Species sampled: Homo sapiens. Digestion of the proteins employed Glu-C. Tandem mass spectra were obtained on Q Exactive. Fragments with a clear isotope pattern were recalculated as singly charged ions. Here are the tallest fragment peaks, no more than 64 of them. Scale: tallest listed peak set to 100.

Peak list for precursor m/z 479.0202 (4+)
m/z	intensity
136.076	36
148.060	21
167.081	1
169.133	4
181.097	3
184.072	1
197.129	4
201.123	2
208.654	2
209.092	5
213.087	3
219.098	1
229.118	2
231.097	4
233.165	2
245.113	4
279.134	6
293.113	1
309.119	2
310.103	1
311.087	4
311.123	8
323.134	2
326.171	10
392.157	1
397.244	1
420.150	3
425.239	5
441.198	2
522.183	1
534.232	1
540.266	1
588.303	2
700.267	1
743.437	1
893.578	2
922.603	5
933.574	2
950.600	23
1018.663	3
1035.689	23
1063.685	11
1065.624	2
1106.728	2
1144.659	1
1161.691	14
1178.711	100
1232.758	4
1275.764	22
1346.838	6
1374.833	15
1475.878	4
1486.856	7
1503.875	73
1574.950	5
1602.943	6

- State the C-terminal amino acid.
  E = glutamate.

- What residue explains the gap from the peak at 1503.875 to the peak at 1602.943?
  The gap is 99.068, which matches valine (V), residue mass 99.068.

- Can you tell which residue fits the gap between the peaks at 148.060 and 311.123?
  The distance between the peaks is 163.063, which fits the residue mass of tyrosine (Y), 163.063.

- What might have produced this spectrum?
  RKKRLGPGGLDPVEVYE (confidence 99%)

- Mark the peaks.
  148.06 (y1), 311.12 (y2), 893.58 (b8), 950.60 (b9), 1063.69 (b10), 1178.71 (b11), 1275.76 (b12), 1374.83 (b13), 1503.88 (b14), 1602.94 (b15), 293.11 (y2-H2O), 933.57 (b9-NH3), 1161.69 (b11-NH3), 1486.86 (b14-NH3), 743.44 (b14-H2O²⁺), 922.60 (a9), 1035.69 (a10), 1346.84 (a13), 1475.88 (a14), 1574.95 (a15), 169.13 (int(PV-CO)), 197.13 (int(PV)), 201.12 (int(LD-CO)), 213.09 (int(DP)), 229.12 (int(LD)), 326.17 (int(LDP)), 425.24 (int(LDPV)), 441.20 (int(DPVE)), 588.30 (int(PVEVY)), 136.08 (imm Y)

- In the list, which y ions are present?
  y1 and y2.

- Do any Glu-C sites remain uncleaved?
  No cut occurred after E14, so the count is 1.

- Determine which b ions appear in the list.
  b8, b9, b10, b11, b12, b13, b14 and b15.

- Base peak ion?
  mz=1178.711; ion=b11; description=the first 11 residues (RKKRLGPGGLD), charge 1+